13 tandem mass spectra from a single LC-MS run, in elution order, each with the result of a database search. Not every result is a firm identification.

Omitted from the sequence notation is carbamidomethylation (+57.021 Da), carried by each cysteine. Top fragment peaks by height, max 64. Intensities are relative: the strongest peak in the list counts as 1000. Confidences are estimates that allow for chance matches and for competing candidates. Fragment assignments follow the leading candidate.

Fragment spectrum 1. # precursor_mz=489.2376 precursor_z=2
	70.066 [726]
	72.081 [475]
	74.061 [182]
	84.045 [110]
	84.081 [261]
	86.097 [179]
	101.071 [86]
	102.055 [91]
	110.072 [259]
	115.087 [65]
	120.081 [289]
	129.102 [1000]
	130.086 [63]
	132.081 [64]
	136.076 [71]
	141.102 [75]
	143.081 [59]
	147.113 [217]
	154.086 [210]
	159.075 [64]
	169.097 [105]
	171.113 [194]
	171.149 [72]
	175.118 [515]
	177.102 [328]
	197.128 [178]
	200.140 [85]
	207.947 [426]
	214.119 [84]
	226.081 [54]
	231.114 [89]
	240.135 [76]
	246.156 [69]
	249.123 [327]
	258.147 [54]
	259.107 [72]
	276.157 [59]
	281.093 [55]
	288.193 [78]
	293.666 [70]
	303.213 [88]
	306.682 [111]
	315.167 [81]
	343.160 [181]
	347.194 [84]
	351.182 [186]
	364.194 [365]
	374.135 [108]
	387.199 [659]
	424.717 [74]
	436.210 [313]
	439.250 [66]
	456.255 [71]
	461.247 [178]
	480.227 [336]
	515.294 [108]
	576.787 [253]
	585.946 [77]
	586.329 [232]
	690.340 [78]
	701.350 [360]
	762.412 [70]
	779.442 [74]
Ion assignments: 70.066: imm. P, 387.199: y3, 175.118: y1, 701.350: y6, 480.227: p-H2O²⁺, 249.123: a2, 120.081: imm. F, 84.081: imm. K-NH3, 586.329: y5, 351.182: y6²⁺, 84.045: imm. E-H2O, 374.135: b3-H2O, 515.294: y4, 102.055: a1, 315.167: int(DAK), 424.717: y7²⁺, 259.107: b2-H2O, 293.666: y5²⁺, 258.147: y4²⁺
Top hit: EFDAKPDR
Posterior probability: 0.95
Chemical formula: C42H64N12O15 | Matched intensity: 40% | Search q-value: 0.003 | From protein: Uncharacterized protein (RAM_00890, A0A9R0NQB4) | Protein's organism: Amycolatopsis mediterranei | Neutral mass: 976.461 Da | Residues whose order the peaks leave open: P6-D7

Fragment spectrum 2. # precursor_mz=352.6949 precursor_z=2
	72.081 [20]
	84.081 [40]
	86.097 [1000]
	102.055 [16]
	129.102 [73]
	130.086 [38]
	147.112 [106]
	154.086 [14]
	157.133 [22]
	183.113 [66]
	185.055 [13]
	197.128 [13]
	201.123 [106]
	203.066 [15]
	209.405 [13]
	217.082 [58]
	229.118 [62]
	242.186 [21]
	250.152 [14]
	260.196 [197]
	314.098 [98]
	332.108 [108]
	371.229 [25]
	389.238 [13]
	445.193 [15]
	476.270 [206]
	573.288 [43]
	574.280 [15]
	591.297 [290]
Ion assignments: no ion series assigned
Top hit: unknown
Neutral mass: 703.375 Da

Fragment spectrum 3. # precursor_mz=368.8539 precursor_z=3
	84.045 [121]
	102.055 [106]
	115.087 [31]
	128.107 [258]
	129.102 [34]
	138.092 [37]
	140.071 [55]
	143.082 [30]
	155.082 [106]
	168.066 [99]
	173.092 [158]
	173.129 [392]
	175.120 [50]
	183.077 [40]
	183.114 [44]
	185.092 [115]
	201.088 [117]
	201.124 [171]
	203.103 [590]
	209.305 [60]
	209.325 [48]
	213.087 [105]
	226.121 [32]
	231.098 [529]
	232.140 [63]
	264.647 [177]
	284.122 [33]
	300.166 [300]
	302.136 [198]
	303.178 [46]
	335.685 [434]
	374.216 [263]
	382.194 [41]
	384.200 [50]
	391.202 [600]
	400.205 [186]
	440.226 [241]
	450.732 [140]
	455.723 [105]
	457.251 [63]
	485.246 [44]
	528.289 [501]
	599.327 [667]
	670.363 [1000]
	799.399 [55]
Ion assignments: no ion series assigned
Top hit: unassigned
Neutral mass: 1103.540 Da

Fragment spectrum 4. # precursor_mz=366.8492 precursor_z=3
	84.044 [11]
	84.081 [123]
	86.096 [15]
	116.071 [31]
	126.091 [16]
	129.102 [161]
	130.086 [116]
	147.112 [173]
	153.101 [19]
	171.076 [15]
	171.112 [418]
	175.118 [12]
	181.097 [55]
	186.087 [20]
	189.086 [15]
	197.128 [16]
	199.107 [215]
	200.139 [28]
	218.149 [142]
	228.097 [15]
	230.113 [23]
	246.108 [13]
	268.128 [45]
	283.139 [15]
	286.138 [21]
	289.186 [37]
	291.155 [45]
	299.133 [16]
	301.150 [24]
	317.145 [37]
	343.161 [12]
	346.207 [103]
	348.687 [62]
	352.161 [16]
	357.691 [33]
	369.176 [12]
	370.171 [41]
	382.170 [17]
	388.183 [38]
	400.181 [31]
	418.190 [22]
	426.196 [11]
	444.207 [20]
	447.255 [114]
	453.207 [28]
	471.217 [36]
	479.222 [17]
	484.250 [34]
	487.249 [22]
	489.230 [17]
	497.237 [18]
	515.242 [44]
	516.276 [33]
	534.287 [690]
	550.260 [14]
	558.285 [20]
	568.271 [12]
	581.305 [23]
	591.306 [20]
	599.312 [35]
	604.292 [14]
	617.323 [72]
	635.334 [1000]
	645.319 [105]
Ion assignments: no ion series assigned
Top hit: no reliable match
Neutral mass: 1097.526 Da

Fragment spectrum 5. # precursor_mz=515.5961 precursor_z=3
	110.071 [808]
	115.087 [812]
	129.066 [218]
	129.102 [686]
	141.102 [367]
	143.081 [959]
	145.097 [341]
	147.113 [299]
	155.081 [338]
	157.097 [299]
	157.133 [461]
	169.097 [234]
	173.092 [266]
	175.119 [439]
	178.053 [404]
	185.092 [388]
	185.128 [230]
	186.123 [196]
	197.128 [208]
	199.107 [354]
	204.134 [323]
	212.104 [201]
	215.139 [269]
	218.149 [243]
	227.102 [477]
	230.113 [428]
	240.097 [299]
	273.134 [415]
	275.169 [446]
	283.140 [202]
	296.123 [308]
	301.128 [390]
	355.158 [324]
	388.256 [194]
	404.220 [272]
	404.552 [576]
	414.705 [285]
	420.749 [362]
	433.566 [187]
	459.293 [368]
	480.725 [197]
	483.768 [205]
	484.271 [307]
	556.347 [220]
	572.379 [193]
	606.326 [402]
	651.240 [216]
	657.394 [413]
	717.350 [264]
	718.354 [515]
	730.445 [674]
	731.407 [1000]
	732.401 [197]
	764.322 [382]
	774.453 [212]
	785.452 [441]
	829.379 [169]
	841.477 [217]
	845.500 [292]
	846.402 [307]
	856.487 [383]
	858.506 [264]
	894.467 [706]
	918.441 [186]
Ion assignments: no ion series assigned
Top hit: no reliable match
Neutral mass: 1543.766 Da
Part of the spectrum fits: ATQGTIAIAGK (2+), giving 147.113: y1, 173.092: b2, 204.134: y2, 275.169: y3, 388.256: y4, 459.293: y5, 572.379: y6, 730.445: y8, 858.506: y9

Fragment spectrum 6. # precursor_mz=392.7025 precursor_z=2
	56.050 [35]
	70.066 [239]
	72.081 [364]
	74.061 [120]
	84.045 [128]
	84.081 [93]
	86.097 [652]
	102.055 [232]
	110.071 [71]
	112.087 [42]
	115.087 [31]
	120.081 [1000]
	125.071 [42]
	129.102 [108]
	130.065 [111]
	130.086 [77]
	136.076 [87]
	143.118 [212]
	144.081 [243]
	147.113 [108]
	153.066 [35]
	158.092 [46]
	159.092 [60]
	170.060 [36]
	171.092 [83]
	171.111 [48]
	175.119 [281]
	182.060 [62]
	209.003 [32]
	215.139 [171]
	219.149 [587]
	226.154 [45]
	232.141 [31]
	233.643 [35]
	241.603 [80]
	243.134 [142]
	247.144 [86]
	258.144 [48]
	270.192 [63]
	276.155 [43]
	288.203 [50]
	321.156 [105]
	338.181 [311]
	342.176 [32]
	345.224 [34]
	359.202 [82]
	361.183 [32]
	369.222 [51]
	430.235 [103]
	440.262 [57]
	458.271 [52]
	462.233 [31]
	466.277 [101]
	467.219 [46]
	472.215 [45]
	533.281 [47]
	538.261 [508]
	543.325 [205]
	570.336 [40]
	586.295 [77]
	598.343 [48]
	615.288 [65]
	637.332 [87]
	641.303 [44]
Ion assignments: no ion series assigned
Top hit: unassigned
Neutral mass: 783.390 Da

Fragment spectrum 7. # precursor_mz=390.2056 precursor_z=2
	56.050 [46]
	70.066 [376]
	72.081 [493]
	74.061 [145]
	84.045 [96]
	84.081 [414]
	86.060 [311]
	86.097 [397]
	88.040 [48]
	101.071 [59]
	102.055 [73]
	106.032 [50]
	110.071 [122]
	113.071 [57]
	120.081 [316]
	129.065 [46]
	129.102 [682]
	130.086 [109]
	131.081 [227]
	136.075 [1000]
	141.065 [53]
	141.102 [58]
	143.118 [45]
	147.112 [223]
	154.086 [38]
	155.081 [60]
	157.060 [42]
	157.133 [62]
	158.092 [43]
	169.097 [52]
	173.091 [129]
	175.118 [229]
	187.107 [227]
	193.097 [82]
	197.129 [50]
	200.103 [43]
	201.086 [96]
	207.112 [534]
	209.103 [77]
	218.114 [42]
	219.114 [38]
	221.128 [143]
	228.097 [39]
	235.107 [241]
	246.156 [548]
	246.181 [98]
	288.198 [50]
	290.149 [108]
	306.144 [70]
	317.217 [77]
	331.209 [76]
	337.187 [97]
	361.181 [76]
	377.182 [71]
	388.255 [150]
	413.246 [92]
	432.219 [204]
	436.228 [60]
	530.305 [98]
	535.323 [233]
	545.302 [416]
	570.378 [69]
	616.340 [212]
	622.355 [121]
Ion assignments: 136.075: imm. Y, 246.156: y2, 207.112: a2, 545.302: y5, 86.097: imm. L/I, 235.107: b2, 175.118: y1, 616.340: y6, 432.219: y4, 361.181: y3, 88.040: imm. D, 158.092: y1-NH3
Top hit: YALADAR
Posterior probability: 0.95
Chemical formula: C34H54N10O11 | Matched intensity: 37% | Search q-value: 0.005 | From protein: NADPH:quinone reductase and related Zn-dependent oxidoreductase (RAM_14320, A0A9R0NVE0) | Protein's organism: Amycolatopsis mediterranei | Neutral mass: 778.397 Da | Residues whose order the peaks leave open: none

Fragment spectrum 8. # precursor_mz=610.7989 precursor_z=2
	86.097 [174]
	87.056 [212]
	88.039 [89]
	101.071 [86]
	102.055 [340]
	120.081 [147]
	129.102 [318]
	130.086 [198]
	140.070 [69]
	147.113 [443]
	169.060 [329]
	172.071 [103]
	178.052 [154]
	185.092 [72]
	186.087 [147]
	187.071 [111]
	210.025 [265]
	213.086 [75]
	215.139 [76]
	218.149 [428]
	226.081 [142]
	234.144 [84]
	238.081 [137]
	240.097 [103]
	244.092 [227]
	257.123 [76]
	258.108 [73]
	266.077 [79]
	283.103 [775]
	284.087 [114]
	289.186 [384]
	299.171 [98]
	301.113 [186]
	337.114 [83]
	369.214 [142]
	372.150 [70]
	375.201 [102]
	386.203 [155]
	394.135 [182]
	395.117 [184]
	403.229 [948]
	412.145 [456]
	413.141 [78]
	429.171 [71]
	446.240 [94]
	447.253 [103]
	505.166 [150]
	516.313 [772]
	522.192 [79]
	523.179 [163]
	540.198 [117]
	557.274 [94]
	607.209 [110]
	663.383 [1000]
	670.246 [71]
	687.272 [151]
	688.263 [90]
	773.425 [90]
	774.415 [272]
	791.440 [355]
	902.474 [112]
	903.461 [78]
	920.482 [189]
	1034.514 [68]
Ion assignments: no ion series assigned
Top hit: unknown
Neutral mass: 1219.583 Da

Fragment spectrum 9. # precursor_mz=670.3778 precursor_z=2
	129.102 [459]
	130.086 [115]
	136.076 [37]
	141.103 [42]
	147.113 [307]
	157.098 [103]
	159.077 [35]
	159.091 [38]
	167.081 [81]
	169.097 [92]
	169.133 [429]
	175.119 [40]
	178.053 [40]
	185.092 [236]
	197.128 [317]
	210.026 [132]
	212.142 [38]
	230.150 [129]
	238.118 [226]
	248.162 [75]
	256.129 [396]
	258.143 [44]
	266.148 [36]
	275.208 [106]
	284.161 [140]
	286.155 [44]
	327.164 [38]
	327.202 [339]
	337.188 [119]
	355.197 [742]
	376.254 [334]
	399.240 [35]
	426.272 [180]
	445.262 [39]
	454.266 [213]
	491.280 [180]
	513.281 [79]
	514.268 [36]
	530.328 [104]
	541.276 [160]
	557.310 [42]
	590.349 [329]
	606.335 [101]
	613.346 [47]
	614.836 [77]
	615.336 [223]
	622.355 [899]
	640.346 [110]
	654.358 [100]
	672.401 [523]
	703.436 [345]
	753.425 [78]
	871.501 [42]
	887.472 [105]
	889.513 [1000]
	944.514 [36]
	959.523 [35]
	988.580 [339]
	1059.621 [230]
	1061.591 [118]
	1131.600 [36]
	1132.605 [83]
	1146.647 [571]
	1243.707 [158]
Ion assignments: no ion series assigned
Top hit: no peptide assigned
Neutral mass: 1338.741 Da

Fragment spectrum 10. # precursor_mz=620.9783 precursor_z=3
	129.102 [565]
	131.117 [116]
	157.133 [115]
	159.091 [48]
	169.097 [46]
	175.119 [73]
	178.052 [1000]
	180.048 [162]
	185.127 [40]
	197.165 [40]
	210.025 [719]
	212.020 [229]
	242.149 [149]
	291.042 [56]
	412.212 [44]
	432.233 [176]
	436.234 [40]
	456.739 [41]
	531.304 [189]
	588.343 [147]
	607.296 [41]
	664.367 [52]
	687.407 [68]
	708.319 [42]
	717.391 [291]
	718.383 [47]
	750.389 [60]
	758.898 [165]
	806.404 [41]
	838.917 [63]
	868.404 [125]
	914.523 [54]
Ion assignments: no ion series assigned
Top hit: unidentified
Neutral mass: 1859.913 Da

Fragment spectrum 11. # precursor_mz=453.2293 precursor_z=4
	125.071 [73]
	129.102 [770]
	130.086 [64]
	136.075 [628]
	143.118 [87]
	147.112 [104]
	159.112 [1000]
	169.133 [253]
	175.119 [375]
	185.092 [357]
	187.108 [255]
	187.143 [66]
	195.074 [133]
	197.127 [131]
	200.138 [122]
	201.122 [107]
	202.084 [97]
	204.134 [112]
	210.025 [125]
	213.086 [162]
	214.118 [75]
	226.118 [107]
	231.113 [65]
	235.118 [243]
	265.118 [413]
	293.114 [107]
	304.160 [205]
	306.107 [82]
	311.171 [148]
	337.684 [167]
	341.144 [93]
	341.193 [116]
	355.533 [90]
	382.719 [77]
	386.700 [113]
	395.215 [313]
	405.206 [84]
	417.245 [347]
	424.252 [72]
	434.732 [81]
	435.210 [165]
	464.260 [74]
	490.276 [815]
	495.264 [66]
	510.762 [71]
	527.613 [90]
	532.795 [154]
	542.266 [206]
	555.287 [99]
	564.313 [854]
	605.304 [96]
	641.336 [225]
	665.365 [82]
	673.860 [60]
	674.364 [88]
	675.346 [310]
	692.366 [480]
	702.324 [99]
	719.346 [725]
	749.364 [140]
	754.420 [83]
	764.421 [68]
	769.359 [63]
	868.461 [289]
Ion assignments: no ion series assigned
Top hit: unassigned
Neutral mass: 1808.888 Da

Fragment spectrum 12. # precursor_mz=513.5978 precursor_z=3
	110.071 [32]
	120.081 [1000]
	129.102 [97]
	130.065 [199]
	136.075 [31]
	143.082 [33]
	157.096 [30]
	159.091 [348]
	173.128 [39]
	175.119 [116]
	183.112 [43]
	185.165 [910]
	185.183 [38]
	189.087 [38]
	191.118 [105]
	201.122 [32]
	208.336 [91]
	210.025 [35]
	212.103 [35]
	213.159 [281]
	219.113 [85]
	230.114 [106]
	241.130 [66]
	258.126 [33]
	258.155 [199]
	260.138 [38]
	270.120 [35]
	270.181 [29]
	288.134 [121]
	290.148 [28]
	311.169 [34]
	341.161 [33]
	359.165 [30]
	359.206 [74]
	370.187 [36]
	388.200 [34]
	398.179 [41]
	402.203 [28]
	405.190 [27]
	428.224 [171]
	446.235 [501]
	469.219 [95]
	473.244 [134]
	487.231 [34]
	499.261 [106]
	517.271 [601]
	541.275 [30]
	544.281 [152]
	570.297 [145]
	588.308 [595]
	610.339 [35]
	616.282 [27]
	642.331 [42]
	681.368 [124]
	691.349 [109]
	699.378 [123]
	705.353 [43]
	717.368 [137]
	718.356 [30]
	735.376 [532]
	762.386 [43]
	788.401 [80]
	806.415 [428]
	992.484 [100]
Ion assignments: no ion series assigned
Top hit: no peptide assigned
Neutral mass: 1537.772 Da

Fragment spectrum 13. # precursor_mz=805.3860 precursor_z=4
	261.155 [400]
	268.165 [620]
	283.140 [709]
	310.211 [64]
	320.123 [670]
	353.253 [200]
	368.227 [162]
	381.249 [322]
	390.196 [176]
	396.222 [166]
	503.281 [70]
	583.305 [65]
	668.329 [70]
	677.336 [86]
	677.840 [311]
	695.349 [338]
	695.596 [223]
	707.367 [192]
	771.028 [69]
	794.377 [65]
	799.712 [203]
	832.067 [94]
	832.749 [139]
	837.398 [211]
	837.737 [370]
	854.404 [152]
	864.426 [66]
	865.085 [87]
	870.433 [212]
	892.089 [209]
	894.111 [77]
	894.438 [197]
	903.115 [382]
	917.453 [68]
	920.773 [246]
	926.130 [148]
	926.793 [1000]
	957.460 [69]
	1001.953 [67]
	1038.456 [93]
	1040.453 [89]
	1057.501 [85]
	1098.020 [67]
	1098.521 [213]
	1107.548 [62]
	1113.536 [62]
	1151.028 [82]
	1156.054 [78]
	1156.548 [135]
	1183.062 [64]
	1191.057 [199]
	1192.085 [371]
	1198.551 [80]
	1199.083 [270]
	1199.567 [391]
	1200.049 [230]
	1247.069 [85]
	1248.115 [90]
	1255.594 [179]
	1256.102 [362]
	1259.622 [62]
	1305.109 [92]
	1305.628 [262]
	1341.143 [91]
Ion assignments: no ion series assigned
Top hit: unidentified
Neutral mass: 3217.515 Da

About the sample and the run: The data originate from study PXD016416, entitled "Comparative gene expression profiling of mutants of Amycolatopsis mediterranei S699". The biological source of the sample is Amycolatopsis mediterranei S699. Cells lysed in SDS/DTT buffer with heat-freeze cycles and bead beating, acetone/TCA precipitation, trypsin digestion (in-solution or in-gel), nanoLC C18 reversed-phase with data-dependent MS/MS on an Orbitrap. Sample conditions: material: cells. Protein cleavage by trypsin. Acquisition instrument: Q Exactive.